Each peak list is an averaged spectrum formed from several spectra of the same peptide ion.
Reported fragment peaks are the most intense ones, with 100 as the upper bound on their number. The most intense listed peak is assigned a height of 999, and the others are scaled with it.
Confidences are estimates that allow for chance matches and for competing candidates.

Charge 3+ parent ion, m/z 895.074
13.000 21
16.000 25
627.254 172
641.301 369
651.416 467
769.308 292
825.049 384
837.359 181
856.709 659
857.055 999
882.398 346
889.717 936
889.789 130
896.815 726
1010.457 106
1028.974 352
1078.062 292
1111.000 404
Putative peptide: DPNHYAALQQSDNSAMWLHGGAGSR
Confidence: tentative
Identified fragments:
857.055	y24+++ isotope
856.709	y24+++
641.301	y7
1028.974	y20++
882.398	b8
769.308	b7
837.359	y16++
627.254	b5
1010.457	b9

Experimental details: organism=Zea mays. The fragmentation method was CID.